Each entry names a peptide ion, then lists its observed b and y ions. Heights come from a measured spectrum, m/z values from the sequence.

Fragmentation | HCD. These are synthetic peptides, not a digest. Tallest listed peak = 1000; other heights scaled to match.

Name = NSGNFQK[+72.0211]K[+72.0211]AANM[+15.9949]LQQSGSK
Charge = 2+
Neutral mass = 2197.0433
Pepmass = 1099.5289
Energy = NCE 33
[147.113 416] y1 | [202.082 276] b2 | [259.104 269] b3 | [291.166 483] y3 | [373.147 567] b4
[378.198 1000] y4 | [506.257 660] y5 | [520.215 511] b5 | [634.315 431] y6 | [648.274 299] b6
[747.400 484] y7 | [894.435 334] y8 | [1008.478 360] y9 | [1150.552 570] y11 | [1350.668 506] y12

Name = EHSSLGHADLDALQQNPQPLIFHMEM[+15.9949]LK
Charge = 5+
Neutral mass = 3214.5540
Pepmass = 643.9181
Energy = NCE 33
[147.113 152] y1 | [260.197 22] y2 | [267.109 199] b2 | [354.141 94] b3 | [374.672 45] b7++
[402.691 43] y6++ | [407.232 26] y3 | [410.191 14] b8++ | [467.704 85] b9++ | [476.225 24] y7++
[500.596 93] y12+++ | [524.246 38] b10++ | [532.767 42] y8++ | [536.275 30] y4 | [581.760 493] b11++
[589.309 20] y9++ | [611.278 28] b6 | [617.278 1000] b12++ | [637.835 492] y10++ | [667.315 80] y5
[673.820 164] b13++ | [701.865 20] y11++ | [737.850 92] b14++ | [748.337 31] b7 | [750.391 306] y12++
[801.879 14] b15++ | [804.374 116] y6 | [807.413 47] y13++ | [819.374 30] b8 | [934.401 40] b9
[951.443 198] y7 | [1047.485 18] b10 | [1064.527 101] y8 | [1162.512 43] b11 | [1177.611 31] y9
[1233.549 159] b12 | [1274.664 393] y10 | [1346.634 94] b13 | [1402.722 15] y11 | [1499.775 18] y12

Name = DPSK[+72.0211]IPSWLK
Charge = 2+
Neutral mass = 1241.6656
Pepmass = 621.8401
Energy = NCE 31
[147.113 477] y1 | [213.087 252] b2 | [260.197 145] y2 | [300.119 202] b3 | [372.226 7] y6++
[399.206 18] b7++ | [500.235 251] b4 | [515.800 10] y8++ | [533.308 92] y4 | [564.327 135] y9++
[613.319 239] b5 | [630.361 1000] y5 | [710.372 37] b6 | [743.445 427] y6 | [797.404 33] b7
[943.561 215] y7 | [983.483 32] b8 | [1030.593 198] y8

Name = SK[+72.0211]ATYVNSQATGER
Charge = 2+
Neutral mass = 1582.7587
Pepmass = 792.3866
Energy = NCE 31
[175.119 212] y1 | [288.155 1000] b2 | [304.162 201] y2 | [359.193 442] b3 | [361.183 111] y3
[431.704 38] y8++ | [460.240 110] b4 | [462.227 253] b8++ | [462.231 253] y4 | [533.268 121] y5
[623.304 124] b5 | [661.326 37] y6 | [722.372 49] b6 | [748.358 349] y7 | [862.401 494] y8
[923.447 57] b8 | [961.470 309] y9 | [1122.543 11] b10 | [1124.533 519] y10 | [1225.581 526] y11
[1296.618 354] y12

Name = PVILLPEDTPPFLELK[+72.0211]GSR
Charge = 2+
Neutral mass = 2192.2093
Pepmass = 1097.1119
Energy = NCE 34
[175.119 34] y1 | [197.128 426] b2 | [310.213 748] b3 | [319.172 25] y3 | [423.297 526] b4
[519.289 17] y4 | [536.381 77] b5 | [559.814 8] y9++ | [608.340 73] y10++ | [632.373 56] y5
[633.433 10] b6 | [761.415 16] y6 | [829.425 27] y14++ | [874.499 10] y7 | [1118.620 45] y9
[1215.673 296] y10 | [1316.721 293] y11 | [1431.748 69] y12 | [1560.790 31] y13 | [1657.843 1000] y14
[1770.927 82] y15 | [1884.011 38] y16

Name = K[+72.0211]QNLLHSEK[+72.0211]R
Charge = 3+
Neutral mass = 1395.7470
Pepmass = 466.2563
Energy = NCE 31
[175.119 349] y1 | [252.642 6] y3++ | [296.158 46] y4++ | [329.182 243] b2 | [364.688 658] y5++
[375.235 247] y2 | [403.730 97] b6++ | [421.230 180] y6++ | [443.225 199] b3 | [477.772 116] y7++
[504.278 176] y3 | [511.767 7] b8++ | [534.793 621] y8++ | [556.309 265] b4 | [591.310 1000] y4
[598.823 269] y9++ | [611.825 75] b9++ | [669.393 75] b5 | [728.369 648] y5 | [806.452 4] b6
[841.453 204] y6 | [893.484 5] b7 | [954.537 24] y7 | [1068.580 6] y8

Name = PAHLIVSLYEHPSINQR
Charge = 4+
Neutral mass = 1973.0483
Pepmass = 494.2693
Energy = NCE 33
[169.097 29] b2 | [175.119 74] y1 | [210.124 28] b4++ | [266.666 60] b5++ | [306.156 333] b3
[357.698 60] y6++ | [417.220 117] y3 | [419.240 500] b4 | [426.228 137] y7++ | [490.749 47] y8++
[532.324 192] b5 | [572.281 130] y9++ | [617.337 101] y5 | [628.823 80] y10++ | [631.393 38] b6
[672.339 168] y11++ | [714.389 1000] y6 | [721.873 56] y12++ | [851.448 162] y7 | [980.491 98] y8
[1143.554 61] y9

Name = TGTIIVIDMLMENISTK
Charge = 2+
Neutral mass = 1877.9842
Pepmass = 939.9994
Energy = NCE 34
[147.113 324] y1 | [159.076 167] b2 | [248.160 114] y2 | [260.124 1000] b3 | [335.193 488] y3
[373.208 653] b4 | [448.277 164] y4 | [468.247 84] y8++ | [486.292 420] b5 | [562.320 489] y5
[585.361 146] b6 | [691.362 441] y6 | [697.357 113] y12++ | [813.472 58] b8 | [822.403 401] y7
[935.487 287] y8 | [944.512 97] b9 | [1066.527 381] y9 | [1181.554 665] y10 | [1294.638 646] y11
[1393.707 559] y12 | [1506.791 321] y13

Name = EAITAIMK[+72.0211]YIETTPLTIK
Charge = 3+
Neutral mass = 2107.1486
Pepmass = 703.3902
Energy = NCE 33
[147.113 532] y1 | [201.087 405] b2 | [260.197 92] y2 | [314.171 91] b3 | [361.245 175] y3
[486.256 320] b5 | [571.381 943] y5 | [599.340 215] b6 | [672.429 218] y6 | [730.380 87] b7
[773.477 464] y7 | [902.519 1000] y8 | [930.496 144] b8 | [1015.603 476] y9 | [1178.667 576] y10
[1378.783 102] y11

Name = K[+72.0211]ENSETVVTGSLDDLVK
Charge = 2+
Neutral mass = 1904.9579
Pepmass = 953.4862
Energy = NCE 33
[147.113 169] y1 | [246.181 123] y2 | [330.166 743] b2 | [359.265 129] y3 | [444.209 514] b3
[474.292 224] y4 | [480.238 16] b8++ | [531.241 271] b4 | [589.319 200] y5 | [660.284 104] b5
[702.403 115] y6 | [761.331 82] b6 | [789.435 134] y7 | [846.457 561] y8 | [860.400 43] b7
[947.504 1000] y9 | [959.468 18] b8 | [1046.573 905] y10 | [1145.641 417] y11 | [1246.689 620] y12
[1375.731 198] y13 | [1462.764 173] y14 | [1576.807 212] y15 | [1705.849 35] y16